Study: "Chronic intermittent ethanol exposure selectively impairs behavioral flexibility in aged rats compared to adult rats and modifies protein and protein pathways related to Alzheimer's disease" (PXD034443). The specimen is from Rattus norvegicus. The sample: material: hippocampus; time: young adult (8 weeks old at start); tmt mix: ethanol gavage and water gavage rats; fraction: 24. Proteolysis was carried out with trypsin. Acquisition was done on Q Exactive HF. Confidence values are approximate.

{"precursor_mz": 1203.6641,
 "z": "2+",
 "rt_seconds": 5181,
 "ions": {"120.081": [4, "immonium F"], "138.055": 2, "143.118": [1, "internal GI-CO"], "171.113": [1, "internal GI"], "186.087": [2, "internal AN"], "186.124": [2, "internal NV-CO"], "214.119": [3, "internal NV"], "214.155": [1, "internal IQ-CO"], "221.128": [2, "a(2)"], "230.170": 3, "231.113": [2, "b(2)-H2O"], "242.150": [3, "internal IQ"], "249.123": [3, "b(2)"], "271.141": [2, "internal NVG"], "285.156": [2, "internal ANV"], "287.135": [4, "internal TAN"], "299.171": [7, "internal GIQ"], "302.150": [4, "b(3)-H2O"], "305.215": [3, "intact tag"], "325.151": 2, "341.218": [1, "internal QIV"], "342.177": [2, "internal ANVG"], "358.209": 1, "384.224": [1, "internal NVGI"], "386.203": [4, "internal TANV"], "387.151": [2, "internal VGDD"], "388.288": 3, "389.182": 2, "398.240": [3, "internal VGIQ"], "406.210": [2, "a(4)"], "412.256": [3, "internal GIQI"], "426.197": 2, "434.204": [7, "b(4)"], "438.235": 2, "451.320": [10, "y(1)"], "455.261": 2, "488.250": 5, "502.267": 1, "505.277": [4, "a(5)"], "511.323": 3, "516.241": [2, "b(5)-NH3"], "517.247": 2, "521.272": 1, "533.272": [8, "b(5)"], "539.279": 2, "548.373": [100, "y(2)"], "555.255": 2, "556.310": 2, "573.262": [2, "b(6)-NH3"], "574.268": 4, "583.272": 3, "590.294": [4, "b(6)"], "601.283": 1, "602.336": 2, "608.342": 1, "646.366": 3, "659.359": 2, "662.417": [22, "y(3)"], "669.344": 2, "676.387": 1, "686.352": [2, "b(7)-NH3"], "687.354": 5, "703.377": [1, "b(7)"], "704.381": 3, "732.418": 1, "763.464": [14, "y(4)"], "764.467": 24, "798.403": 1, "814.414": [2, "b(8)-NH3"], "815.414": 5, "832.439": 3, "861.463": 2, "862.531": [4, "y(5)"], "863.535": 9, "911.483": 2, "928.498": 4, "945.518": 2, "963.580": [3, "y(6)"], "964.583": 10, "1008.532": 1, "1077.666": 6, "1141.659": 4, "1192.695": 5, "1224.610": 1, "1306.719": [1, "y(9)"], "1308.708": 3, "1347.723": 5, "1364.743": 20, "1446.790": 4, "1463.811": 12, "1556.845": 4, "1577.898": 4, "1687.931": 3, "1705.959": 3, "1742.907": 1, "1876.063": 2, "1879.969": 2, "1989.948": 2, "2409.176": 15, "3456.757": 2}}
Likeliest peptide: FTANVGIQIVGDDLTVTNPK(+304.21)
Reliability: 99%
Modified residues: a TMTpro tag on K20
Chemical formula: C101[13C]7H177N25[15N]2O34
Precursor mass error: +0.4 ppm
Share of listed intensity explained: 52%
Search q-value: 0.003
Source protein: Gamma-enolase (Eno2, P07323)
Protein's organism: Rattus norvegicus
Residues the ladder does not order: F1-T2, A3-N4, Q8-G11, D12-L14